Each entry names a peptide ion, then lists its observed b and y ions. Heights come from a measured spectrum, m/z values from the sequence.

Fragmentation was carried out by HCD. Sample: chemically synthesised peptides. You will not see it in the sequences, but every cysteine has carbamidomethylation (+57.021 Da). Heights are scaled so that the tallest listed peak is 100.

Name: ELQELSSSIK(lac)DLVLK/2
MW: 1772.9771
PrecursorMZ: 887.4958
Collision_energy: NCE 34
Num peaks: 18
147.113 18 y1
243.134 16 b2
260.197 18 y2
359.265 15 y3
371.193 41 b3
472.349 16 y4
500.235 26 b4
587.376 19 y5
613.319 6 b5
700.351 3 b6
787.492 24 y6
900.576 12 y7
987.608 24 y8
1074.641 39 y9
1161.672 100 y10
1187.615 42 b10
1274.757 42 y11
1403.799 27 y12

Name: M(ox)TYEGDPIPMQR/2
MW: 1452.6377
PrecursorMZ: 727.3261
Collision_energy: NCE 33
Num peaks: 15
175.119 17 y1
249.090 28 b2
303.178 2 y2
412.154 11 b3
434.218 3 y3
531.271 61 y4
541.196 2 b4
644.355 2 y5
713.245 3 b6
741.408 100 y6
856.435 5 y7
913.456 18 y8
1042.499 20 y9
1205.562 18 y10
1306.610 3 y11

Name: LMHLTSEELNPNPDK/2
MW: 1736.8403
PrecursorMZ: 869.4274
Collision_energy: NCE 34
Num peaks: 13
147.113 34 y1
359.193 92 y3
382.191 100 b3
495.275 10 b4
570.288 53 y5
684.331 13 y6
747.365 18 y13++
941.440 17 b8
1055.500 14 y9
1142.532 21 y10
1168.567 12 b10
1243.580 52 y11
1356.664 28 y12

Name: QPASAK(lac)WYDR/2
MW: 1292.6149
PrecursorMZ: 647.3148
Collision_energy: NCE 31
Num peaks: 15
175.119 100 y1
226.119 6 b2
290.146 12 y2
453.209 13 y3
499.241 2 y7++
502.745 3 b8++
583.285 14 y9++
639.289 61 y4
839.405 22 y5
841.420 1 b7
910.442 15 y6
997.474 15 y7
1068.511 31 y8
1119.510 3 b9
1165.564 2 y9

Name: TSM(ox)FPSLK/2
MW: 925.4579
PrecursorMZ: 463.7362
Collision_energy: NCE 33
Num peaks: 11
147.113 38 y1
189.087 23 b2
260.197 21 y2
336.122 6 b3
347.229 16 y3
369.696 5 y6++
413.212 4 y7++
444.282 100 y4
591.350 63 y5
738.385 25 y6
825.417 16 y7

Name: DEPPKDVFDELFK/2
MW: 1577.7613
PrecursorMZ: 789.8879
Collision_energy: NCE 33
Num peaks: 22
147.113 22 y1
245.077 17 b2
294.181 23 y2
342.130 3 b3
407.265 6 y3
464.724 3 b8++
536.308 11 y4
570.800 4 y9++
619.327 18 y10++
651.335 3 y5
667.853 100 y11++
732.374 2 y12++
781.373 3 b7
798.403 7 y6
897.472 8 y7
928.441 13 b8
1012.499 16 y8
1140.594 8 y9
1172.511 3 b10
1237.646 29 y10
1285.595 2 b11
1334.699 8 y11

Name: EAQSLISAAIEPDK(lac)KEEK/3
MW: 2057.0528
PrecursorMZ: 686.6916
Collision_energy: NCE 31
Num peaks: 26
147.113 100 y1
201.087 19 b2
267.150 1 y4++
329.146 6 b3
416.178 4 b4
473.248 12 y7++
529.262 15 b5
537.769 1 y8++
629.830 10 y10++
642.346 4 b6
708.864 36 y12++
729.378 1 b7
733.409 12 y5
765.406 50 y13++
800.415 1 b8
821.949 11 y14++
848.436 2 y6
865.465 21 y15++
871.452 2 b9
945.489 56 y7
965.012 1 y17++
1074.531 22 y8
1187.615 10 y9
1258.652 10 y10
1329.690 2 y11
1416.722 4 y12

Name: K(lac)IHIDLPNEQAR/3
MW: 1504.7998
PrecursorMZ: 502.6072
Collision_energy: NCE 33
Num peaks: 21
175.119 19 y1
246.156 12 y2
252.132 1 y4++
314.207 3 b2
340.192 38 b5++
357.680 34 y6++
374.215 24 y3
396.734 2 b6++
445.261 1 b7++
451.266 32 b3
502.282 21 b8++
503.257 38 y4
564.350 11 b4
617.300 70 y5
679.377 100 b5
714.353 49 y6
792.461 62 b6
827.437 2 y7
889.514 1 b7
942.464 2 y8
1003.557 4 b8

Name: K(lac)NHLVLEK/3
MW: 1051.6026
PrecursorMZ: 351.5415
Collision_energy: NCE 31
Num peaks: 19
147.113 100 y1
226.616 1 b3++
244.658 1 y4++
276.155 8 y2
283.158 2 b4++
301.200 1 y5++
315.166 4 b2
332.692 1 b5++
369.729 3 y6++
389.235 10 b6++
389.239 10 y3
426.751 5 y7++
452.225 15 b3
488.308 11 y4
565.309 6 b4
601.392 2 y5
664.378 3 b5
777.462 1 b6
852.494 1 y7